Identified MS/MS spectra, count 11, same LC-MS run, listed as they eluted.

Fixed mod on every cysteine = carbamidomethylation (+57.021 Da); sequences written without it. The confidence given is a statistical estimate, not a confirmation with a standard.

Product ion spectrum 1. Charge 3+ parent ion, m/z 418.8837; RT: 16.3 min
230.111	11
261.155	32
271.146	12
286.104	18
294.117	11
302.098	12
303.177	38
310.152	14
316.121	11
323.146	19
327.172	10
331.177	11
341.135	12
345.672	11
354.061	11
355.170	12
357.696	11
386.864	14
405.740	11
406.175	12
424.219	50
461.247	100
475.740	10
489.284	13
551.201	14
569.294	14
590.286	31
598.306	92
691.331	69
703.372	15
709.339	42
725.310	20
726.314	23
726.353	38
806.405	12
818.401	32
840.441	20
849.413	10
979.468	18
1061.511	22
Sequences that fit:
  WTQLQHGQTR	fairly confident
Error: +2.2 ppm
Species: Caulobacter vibrioides
Fragment ions: {"323.146": "int. QHG", "355.170": "y6-NH3^2", "461.247": "y4", "475.740": "y8-NH3^2", "598.306": "y5", "709.339": "y6-NH3", "726.353": "y6", "979.468": "b8"}

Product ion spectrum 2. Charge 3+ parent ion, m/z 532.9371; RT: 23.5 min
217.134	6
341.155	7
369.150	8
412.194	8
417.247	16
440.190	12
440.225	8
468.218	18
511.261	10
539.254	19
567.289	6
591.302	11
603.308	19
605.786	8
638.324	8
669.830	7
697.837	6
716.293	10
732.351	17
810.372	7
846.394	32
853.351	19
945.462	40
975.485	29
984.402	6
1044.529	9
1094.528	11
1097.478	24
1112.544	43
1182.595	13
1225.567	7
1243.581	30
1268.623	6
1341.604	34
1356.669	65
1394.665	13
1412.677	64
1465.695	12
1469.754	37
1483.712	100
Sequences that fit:
  IAGSSHVVNEADLER	confident
Error: -0.5 ppm
Species: Caulobacter vibrioides
Fragment ions: {"369.150": "int. GSSH", "417.247": "y3", "591.302": "y10^2", "603.308": "y5", "638.324": "b13-H2O^2", "697.837": "y13-H2O^2", "732.351": "y6", "846.394": "y7", "945.462": "y8", "1044.529": "y9", "1268.623": "y11", "1394.665": "y13-H2O", "1412.677": "y13", "1465.695": "y14-H2O", "1483.712": "y14"}

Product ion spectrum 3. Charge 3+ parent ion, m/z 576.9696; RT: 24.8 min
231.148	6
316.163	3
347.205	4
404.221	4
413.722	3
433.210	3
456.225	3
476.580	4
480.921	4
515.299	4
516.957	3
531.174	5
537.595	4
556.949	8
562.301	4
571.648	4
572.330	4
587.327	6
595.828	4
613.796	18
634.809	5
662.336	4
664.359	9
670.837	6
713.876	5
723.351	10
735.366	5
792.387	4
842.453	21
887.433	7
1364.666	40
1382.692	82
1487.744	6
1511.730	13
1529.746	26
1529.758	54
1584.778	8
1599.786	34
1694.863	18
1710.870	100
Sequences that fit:
  KAFPAWADRPREER	fairly confident
Error: +0.8 ppm
Species: Caulobacter vibrioides
Fragment ions: {"316.163": "int. AFP", "347.205": "b3", "433.210": "y3", "515.299": "b5", "634.809": "y10-NH3^2", "792.387": "y13-NH3^2", "842.453": "y6", "887.433": "b8", "1364.666": "y11-H2O", "1382.692": "y11", "1511.730": "y12-H2O", "1529.758": "y12"}

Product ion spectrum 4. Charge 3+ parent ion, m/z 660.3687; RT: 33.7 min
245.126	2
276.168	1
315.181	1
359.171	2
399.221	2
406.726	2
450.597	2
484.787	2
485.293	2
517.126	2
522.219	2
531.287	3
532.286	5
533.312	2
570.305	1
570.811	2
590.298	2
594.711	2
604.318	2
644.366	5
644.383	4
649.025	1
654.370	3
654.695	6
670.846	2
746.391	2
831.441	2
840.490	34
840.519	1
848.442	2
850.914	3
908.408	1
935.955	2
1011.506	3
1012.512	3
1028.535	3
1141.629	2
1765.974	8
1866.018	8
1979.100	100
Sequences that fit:
  LTFKGEATYKPVLGEVAR	fairly confident
Error: -2.3 ppm
Species: Caulobacter vibrioides
Fragment ions: {"399.221": "int. VLGE", "484.787": "y9^2", "531.287": "y5", "570.305": "b10^2", "570.811": "b10^2+i", "644.366": "y6", "654.370": "p-H2O^3", "654.695": "p-NH3^3", "840.490": "y8", "848.442": "b8", "1011.506": "b9", "1012.512": "b9+i", "1866.018": "y17"}

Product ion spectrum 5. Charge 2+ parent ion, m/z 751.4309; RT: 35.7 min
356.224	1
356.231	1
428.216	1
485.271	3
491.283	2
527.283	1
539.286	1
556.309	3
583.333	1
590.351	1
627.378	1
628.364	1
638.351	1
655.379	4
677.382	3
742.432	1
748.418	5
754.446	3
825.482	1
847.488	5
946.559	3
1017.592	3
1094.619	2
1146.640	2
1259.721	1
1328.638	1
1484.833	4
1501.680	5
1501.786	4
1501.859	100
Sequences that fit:
  KNLEAVVASVTAATK	confident
Error: -2.6 ppm
Species: Caulobacter vibrioides
Fragment ions: {"356.231": "b3", "428.216": "int. NLEA", "485.271": "b4", "491.283": "y5", "539.286": "b5-NH3", "556.309": "b5", "583.333": "b12-H2O^2", "590.351": "y6", "638.351": "b6-NH3", "655.379": "b6", "677.382": "y7", "742.432": "p-H2O^2", "748.418": "y8", "754.446": "b7", "825.482": "b8", "847.488": "y9", "946.559": "y10", "1017.592": "y11", "1094.619": "b11-H2O", "1146.640": "y12", "1259.721": "y13", "1501.859": "p"}

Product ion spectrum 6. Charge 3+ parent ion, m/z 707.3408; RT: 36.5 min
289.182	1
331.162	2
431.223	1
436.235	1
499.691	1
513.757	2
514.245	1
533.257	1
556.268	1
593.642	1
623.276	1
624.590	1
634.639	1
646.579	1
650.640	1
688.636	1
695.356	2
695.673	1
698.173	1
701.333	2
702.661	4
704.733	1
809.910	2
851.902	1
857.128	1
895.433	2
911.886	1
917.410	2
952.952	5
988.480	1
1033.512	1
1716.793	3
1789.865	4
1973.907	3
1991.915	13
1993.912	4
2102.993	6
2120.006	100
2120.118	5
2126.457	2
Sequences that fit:
  KSDGDGVLRDWWTAEDAAK	fairly confident
Error: +1.7 ppm
Species: Caulobacter vibrioides
Fragment ions: {"331.162": "b3", "533.257": "y5", "701.333": "p-H2O^3", "895.433": "y16^2", "952.952": "y17^2", "1716.793": "b15", "1789.865": "y16", "1973.907": "b18", "1991.915": "y18", "2120.006": "p"}

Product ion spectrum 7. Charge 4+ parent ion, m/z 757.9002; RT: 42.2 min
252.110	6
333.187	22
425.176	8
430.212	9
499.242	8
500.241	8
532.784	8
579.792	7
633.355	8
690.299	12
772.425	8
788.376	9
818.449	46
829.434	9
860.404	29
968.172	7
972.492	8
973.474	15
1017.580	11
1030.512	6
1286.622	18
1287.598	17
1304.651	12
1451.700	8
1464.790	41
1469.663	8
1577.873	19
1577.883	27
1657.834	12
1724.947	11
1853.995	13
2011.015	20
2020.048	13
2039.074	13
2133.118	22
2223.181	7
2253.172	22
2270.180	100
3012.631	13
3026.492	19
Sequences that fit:
  QNAQQHVALGQEFLGAAFTAKPGAVFTAR	fairly confident
Error: +1.3 ppm
Species: Caulobacter vibrioides
Fragment ions: {"425.176": "b4-NH3", "430.212": "b8-H2O^2", "579.792": "b11-NH3^2", "633.355": "y12^2", "690.299": "b6-NH3", "788.376": "b7-H2O", "818.449": "y8", "860.404": "b8-NH3", "972.492": "b9-H2O", "973.474": "b9-NH3", "1017.580": "y10", "1030.512": "b10-NH3", "1286.622": "b12-H2O", "1287.598": "b12-NH3", "1304.651": "b12", "1451.700": "b13", "1464.790": "y15", "1577.883": "y16", "1724.947": "y17", "1853.995": "y18", "2039.074": "y20", "2223.181": "y22"}

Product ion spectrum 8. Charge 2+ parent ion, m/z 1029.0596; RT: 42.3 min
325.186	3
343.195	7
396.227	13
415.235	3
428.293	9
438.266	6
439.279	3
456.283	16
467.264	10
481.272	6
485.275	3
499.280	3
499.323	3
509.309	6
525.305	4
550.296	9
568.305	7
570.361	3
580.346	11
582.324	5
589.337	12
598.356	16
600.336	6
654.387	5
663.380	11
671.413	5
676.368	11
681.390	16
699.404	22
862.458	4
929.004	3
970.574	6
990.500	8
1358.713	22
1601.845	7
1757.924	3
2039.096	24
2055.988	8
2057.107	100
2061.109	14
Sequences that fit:
  LSVGVAATPATVQWSPMTLK	fairly confident
Error: +0.9 ppm
Species: Caulobacter vibrioides
Fragment ions: {"438.266": "b5-H2O", "456.283": "b5", "509.309": "b6-H2O", "570.361": "a7", "580.346": "b7-H2O", "589.337": "y5", "598.356": "b7", "671.413": "a8", "676.368": "y6", "681.390": "b8-H2O", "699.404": "b8", "862.458": "y7", "929.004": "y18^2", "990.500": "y8", "1358.713": "y12", "1601.845": "y15", "1757.924": "y17", "2057.107": "p"}

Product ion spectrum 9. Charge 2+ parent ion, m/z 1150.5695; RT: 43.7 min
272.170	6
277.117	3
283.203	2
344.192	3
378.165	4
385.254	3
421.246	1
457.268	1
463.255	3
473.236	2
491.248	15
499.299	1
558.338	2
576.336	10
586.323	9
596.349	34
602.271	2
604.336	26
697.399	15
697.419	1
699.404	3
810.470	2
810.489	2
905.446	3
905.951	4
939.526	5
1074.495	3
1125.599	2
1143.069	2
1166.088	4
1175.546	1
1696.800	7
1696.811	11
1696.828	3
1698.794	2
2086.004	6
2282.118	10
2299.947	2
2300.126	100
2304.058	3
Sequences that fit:
  LTFELPDEETADELTPNLPR	confident
Error: +1.1 ppm
Species: Caulobacter vibrioides
Fragment ions: {"272.170": "y2", "277.117": "int. FE", "344.192": "b3-H2O", "378.165": "int. TFE", "385.254": "y3", "463.255": "a4", "473.236": "b4-H2O", "491.248": "b4", "499.299": "y4", "576.336": "a5", "586.323": "b5-H2O", "596.349": "y5", "604.336": "b5", "697.399": "y6", "810.489": "y7", "905.446": "y16^2", "905.951": "y16^2+i", "939.526": "y8", "1074.495": "b9", "1125.599": "y10", "1175.546": "b10", "1696.800": "y15", "2086.004": "y18", "2300.126": "p"}

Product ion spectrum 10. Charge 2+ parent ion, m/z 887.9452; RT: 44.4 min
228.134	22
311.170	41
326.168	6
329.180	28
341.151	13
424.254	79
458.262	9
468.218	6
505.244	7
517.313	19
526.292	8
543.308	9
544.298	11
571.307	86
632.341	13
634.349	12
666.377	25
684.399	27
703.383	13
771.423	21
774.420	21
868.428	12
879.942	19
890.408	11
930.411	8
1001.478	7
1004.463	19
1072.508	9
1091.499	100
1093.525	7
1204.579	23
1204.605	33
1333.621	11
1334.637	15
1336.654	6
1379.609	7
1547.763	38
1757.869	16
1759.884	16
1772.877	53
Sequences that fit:
  NITIELSDDAADWLAK	confident
Error: -1.5 ppm
Species: Caulobacter vibrioides
Fragment ions: {"228.134": "b2", "311.170": "b3-H2O", "329.180": "b3", "424.254": "b4-H2O", "517.313": "y4", "571.307": "b5", "632.341": "y5", "666.377": "b6-H2O", "684.399": "b6", "703.383": "y6", "771.423": "b7", "774.420": "y7", "868.428": "b8-H2O", "1001.478": "b9", "1004.463": "y9", "1072.508": "b10", "1091.499": "y10", "1204.579": "y11", "1333.621": "y12", "1547.763": "y14"}

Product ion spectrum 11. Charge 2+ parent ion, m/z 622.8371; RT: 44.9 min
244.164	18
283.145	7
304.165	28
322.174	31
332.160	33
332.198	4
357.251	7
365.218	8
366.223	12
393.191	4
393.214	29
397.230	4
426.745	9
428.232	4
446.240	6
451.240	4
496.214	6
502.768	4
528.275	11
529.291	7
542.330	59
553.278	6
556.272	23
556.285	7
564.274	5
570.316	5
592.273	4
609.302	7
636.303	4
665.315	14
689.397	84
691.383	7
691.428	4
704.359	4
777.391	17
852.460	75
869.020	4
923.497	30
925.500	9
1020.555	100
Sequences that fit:
  (pyro)-QLPAYFGQLPK	confident
Error: -0.4 ppm
Species: Caulobacter vibrioides
Fragment ions: {"244.164": "y2", "304.165": "b3-H2O", "322.174": "b3", "332.160": "int. PAY", "357.251": "y3", "365.218": "a4", "393.214": "b4", "446.240": "int. FGQL", "542.330": "y5", "556.272": "b5", "689.397": "y6", "852.460": "y7", "923.497": "y8", "1020.555": "y9"}

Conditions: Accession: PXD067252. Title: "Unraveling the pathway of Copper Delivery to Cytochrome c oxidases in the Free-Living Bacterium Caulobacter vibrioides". Taxonomy: Caulobacter vibrioides NA1000. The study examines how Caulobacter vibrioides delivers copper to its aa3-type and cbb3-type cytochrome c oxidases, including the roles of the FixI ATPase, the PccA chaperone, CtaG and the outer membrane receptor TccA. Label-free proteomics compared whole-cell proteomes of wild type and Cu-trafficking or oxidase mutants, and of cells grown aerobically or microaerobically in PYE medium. Experimental condition: strain: NA1000; material: whole cells. Cleavage enzyme: trypsin. Data were collected on timsTOF Pro.